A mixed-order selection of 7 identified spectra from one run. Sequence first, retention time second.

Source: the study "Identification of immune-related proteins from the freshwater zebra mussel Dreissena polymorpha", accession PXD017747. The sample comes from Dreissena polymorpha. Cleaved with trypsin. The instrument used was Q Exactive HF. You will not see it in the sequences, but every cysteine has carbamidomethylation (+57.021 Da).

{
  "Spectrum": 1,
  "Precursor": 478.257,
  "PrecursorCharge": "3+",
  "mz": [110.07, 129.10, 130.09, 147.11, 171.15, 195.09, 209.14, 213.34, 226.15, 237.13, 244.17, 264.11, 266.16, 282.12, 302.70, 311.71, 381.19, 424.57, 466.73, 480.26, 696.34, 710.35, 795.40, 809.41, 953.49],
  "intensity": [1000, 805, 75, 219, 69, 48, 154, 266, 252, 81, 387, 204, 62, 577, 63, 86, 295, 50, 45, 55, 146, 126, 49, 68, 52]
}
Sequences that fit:
1. SGHVVSEDHKLPK - high, 99%
Identified fragments: 147.11 (y1+), 244.17 (y2+), 311.71 (y5++), 953.49 (y8+), 282.12 (b3+), 381.19 (b4+), 480.26 (b5+), 696.34 (b7+), 129.10 (y1-H2O+), 130.09 (y1-NH3+), 226.15 (y2-H2O+), 264.11 (b3-H2O+), 195.09 (GH internal), 209.14 (HV-CO internal), 237.13 (HV internal), 266.16 (HK internal), 110.07 (immonium H)
RT (min): 13.8

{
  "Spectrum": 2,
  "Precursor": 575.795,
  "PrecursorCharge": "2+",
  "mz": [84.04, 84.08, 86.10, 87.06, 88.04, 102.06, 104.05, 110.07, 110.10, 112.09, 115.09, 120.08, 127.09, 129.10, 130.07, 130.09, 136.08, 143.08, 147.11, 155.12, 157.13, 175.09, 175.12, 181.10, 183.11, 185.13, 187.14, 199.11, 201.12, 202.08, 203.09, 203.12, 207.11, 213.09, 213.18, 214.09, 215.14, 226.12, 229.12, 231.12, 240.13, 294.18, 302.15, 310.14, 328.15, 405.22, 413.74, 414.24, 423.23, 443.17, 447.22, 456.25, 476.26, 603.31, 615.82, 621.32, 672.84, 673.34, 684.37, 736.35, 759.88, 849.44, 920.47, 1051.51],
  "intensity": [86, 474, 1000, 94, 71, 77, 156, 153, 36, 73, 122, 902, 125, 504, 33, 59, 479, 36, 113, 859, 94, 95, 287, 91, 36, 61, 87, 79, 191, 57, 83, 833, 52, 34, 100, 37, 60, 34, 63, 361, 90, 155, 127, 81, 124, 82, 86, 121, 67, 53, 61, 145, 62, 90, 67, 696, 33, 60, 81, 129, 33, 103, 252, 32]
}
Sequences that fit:
1. VMAIDPTEFK - high, 99%
Identified fragments: 147.11 (y1+), 294.18 (y2+), 423.23 (y3+), 621.32 (y5+), 736.35 (y6+), 849.44 (y7+), 920.47 (y8+), 1051.51 (y9+), 231.12 (b2+), 302.15 (b3+), 129.10 (y1-H2O+), 130.09 (y1-NH3+), 405.22 (y3-H2O+), 603.31 (y5-H2O+), 203.12 (a2+), 157.13 (AI-CO internal), 175.09 (MA-CO internal), 181.10 (PT-H2O internal), 185.13 (AI internal), 199.11 (PT internal), 201.12 (ID-CO internal), 203.09 (MA internal), 213.09 (DP internal), 229.12 (ID internal), 310.14 (PTE-H2O internal), 328.15 (PTE internal), 443.17 (DPTE internal), 84.04 (immonium E-H2O), 84.08 (immonium K-NH3), 86.10 (immonium L/I), 88.04 (immonium D), 102.06 (immonium E), 104.05 (immonium M), 120.08 (immonium F)
RT (min): 61.4

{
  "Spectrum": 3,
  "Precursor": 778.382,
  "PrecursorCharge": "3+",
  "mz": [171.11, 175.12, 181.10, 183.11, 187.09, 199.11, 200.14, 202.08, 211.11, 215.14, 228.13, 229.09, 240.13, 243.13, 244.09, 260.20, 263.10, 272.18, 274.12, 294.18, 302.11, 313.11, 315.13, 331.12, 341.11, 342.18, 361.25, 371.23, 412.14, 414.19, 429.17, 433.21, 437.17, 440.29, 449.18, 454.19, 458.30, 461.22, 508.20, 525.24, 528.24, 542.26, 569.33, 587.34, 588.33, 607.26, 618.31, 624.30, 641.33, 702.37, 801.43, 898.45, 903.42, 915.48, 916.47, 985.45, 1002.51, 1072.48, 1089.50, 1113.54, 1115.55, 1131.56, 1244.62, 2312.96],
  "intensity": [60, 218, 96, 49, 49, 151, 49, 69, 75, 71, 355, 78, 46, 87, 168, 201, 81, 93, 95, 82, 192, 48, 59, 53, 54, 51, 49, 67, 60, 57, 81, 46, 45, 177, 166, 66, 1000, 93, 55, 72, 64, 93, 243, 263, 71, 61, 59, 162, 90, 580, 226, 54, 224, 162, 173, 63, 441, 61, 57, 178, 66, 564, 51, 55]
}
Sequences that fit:
1. LNNEAVFDWIESNVDEPTIK - high, 99%
Identified fragments: 260.20 (y2+), 361.25 (y3+), 458.30 (y4+), 587.34 (y5+), 702.37 (y6+), 801.43 (y7+), 915.48 (y8+), 1002.51 (y9+), 1131.56 (y10+), 1244.62 (y11+), 228.13 (b2+), 342.18 (b3+), 542.26 (b5+), 641.33 (b6+), 903.42 (b8+), 1089.50 (b9+), 440.29 (y4-H2O+), 569.33 (y5-H2O+), 898.45 (y8-NH3+), 1113.54 (y10-H2O+), 211.11 (b2-NH3+), 454.19 (b4-NH3+), 624.30 (b6-NH3+), 1072.48 (b9-NH3+), 200.14 (a2+), 171.11 (AV internal), 181.10 (PT-H2O internal), 199.11 (PT internal), 202.08 (SN internal), 215.14 (TI internal), 229.09 (NN internal), 243.13 (IE internal), 244.09 (NE internal), 263.10 (FD internal), 274.12 (DW-CO internal), 302.11 (DW internal), 315.13 (NEA internal), 433.21 (AVFD internal), 449.18 (FDW internal)
RT (min): 83.9

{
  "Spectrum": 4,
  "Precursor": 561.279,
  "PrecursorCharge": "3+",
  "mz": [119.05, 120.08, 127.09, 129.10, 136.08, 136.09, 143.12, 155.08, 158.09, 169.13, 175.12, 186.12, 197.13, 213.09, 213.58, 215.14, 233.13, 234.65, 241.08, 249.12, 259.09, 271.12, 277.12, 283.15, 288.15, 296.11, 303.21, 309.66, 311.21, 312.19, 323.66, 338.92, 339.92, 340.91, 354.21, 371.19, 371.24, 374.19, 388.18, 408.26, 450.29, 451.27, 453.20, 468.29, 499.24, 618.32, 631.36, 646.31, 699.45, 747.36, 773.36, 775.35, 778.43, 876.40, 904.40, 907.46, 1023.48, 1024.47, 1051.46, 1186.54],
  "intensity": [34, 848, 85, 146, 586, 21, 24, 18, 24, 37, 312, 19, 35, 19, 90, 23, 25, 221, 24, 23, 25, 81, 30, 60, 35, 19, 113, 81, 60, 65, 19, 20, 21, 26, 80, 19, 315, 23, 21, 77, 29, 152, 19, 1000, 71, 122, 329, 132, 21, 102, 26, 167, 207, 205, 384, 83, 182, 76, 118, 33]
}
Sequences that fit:
1. MRGPGFEEFYPPVR - high, 99%
Identified fragments: 175.12 (y1+), 371.24 (y3+), 186.12 (y3++), 468.29 (y4+), 234.65 (y4++), 631.36 (y5+), 778.43 (y6+), 907.46 (y7+), 288.15 (b2+), 499.24 (b5+), 646.31 (b6+), 323.66 (b6++), 775.35 (b7+), 388.18 (b7++), 904.40 (b8+), 1051.46 (b9+), 158.09 (y1-NH3+), 354.21 (y3-NH3+), 450.29 (y4-H2O+), 451.27 (y4-NH3+), 271.12 (b2-NH3+), 747.36 (a7+), 876.40 (a8+), 127.09 (GP-CO internal), 155.08 (GP internal), 169.13 (PV-CO internal), 197.13 (PV internal), 241.08 (EE-H2O internal), 249.12 (FE-CO internal), 259.09 (EE internal), 277.12 (FE internal), 120.08 (immonium F), 136.08 (immonium Y)
RT (min): 60.4

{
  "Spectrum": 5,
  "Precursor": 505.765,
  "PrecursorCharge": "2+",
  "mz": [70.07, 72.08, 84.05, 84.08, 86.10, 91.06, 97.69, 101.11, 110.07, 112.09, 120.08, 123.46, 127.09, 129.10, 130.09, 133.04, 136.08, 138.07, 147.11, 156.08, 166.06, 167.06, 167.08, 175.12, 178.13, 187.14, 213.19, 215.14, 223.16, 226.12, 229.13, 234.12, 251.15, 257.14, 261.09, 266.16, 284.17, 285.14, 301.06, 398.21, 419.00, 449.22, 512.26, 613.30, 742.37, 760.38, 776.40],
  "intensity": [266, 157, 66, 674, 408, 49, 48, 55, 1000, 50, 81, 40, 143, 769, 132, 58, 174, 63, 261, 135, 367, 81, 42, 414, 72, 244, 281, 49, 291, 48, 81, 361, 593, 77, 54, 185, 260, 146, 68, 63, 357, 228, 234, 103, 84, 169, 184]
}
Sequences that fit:
1. LHFTPMHK - high, 99%
Identified fragments: 147.11 (y1+), 284.17 (y2+), 512.26 (y4+), 760.38 (y6+), 449.22 (y7++), 251.15 (b2+), 398.21 (b3+), 129.10 (y1-H2O+), 130.09 (y1-NH3+), 266.16 (y2-H2O+), 742.37 (y6-H2O+), 223.16 (a2+), 257.14 (HF-CO internal), 285.14 (HF internal), 70.07 (immonium P), 84.08 (immonium K-NH3), 86.10 (immonium L/I), 101.11 (immonium K), 110.07 (immonium H), 120.08 (immonium F)
RT (min): 23.2

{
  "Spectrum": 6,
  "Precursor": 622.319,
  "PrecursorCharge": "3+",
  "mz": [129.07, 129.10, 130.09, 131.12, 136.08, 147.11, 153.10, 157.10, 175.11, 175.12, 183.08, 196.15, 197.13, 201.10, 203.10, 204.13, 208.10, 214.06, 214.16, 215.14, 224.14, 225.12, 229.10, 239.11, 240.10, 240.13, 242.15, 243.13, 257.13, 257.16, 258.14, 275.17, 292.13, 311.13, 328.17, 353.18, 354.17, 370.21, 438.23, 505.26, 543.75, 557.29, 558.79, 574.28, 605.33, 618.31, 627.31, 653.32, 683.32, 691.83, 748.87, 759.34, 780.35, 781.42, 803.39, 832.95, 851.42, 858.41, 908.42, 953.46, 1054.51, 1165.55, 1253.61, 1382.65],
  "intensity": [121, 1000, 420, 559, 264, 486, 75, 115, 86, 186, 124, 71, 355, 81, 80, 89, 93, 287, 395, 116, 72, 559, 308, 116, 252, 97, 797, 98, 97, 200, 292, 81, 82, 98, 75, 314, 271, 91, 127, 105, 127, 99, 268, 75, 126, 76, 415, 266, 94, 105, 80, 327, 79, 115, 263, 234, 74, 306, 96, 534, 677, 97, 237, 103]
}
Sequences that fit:
1. IQQLEAQTGDKSQYQK - high, 99%
Identified fragments: 147.11 (y1+), 275.17 (y2+), 438.23 (y3+), 653.32 (y5+), 781.42 (y6+), 953.46 (y8+), 1054.51 (y9+), 1253.61 (y11+), 627.31 (y11++), 1382.65 (y12+), 691.83 (y12++), 242.15 (b2+), 370.21 (b3+), 129.10 (y1-H2O+), 130.09 (y1-NH3+), 257.16 (y2-H2O+), 258.14 (y2-NH3+), 1165.55 (y10-NH3+), 618.31 (y11-H2O++), 683.32 (y12-NH3++), 803.39 (y14-H2O++), 224.14 (b2-H2O+), 225.12 (b2-NH3+), 353.18 (b3-NH3+), 214.16 (a2+), 215.14 (LE-CO internal), 243.13 (LE internal), 257.13 (QQ internal), 292.13 (QY internal), 136.08 (immonium Y)
RT (min): 25.6

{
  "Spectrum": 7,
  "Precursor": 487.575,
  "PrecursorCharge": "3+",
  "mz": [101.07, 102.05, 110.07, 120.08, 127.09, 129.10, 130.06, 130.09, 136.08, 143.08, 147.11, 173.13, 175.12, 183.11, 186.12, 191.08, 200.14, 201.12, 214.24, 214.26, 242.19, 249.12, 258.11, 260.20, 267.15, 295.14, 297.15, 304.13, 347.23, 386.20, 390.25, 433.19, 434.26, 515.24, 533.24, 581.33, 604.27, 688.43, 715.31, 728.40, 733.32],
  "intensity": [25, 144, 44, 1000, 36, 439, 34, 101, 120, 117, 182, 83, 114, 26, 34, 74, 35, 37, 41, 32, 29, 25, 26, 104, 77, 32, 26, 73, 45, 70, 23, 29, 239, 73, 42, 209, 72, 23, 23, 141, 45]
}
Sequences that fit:
1. SMKGEAEFFSSIK - high, 99%
Identified fragments: 147.11 (y1+), 260.20 (y2+), 347.23 (y3+), 434.26 (y4+), 581.33 (y5+), 728.40 (y6+), 533.24 (b5+), 604.27 (b6+), 733.32 (b7+), 129.10 (y1-H2O+), 130.09 (y1-NH3+), 242.19 (y2-H2O+), 715.31 (b7-H2O+), 191.08 (a2+), 173.13 (SI-CO internal), 183.11 (SI-H2O internal), 186.12 (KG internal), 201.12 (SI internal), 258.11 (GEA internal), 267.15 (FF-CO internal), 295.14 (FF internal), 386.20 (KGEA internal), 102.05 (immonium E), 120.08 (immonium F)
RT (min): 52.9